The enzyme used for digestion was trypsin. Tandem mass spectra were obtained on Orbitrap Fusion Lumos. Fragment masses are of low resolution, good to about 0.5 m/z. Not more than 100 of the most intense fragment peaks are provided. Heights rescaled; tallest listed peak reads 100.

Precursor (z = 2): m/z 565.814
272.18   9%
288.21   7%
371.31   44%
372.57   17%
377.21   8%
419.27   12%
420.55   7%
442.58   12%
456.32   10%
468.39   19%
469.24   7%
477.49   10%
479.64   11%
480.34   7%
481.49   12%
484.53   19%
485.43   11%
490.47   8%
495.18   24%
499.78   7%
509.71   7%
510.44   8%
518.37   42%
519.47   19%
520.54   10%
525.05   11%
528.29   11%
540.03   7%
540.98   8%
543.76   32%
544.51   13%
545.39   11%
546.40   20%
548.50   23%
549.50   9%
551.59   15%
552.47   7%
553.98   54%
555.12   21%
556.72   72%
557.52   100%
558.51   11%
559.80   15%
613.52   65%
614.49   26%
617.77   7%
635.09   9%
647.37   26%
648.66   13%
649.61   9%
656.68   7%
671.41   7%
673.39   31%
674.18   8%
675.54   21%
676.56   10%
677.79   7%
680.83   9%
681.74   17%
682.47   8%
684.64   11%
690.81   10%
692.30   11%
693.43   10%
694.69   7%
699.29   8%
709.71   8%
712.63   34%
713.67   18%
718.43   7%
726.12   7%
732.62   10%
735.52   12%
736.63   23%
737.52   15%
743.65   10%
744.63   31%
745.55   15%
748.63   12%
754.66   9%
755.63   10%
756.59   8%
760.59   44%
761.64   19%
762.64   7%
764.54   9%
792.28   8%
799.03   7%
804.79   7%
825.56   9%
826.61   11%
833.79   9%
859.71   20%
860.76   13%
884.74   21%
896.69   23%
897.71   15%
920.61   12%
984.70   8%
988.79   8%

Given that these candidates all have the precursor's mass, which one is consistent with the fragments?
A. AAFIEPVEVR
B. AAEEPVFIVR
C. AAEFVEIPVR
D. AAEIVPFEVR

Pick C, AAEFVEIPVR.

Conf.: 0.99
Peak annotations: parent-H2O++ (556.72) | y5+ (613.52) | y3+ (371.31) | b7+ (760.59) | b5+ (518.37) | y6+ (712.63) | b6+ (647.37) | y5+ 13C (614.49) | y7+ (859.71) | b7+ 13C (761.64) | b5+ 13C (519.47) | y4+ (484.53) | y6+ 13C (713.67) | y7+ 13C (860.76) | b4+ (419.27) | b3+ (272.18) | y8+ (988.79) | y6-H2O+ (694.69)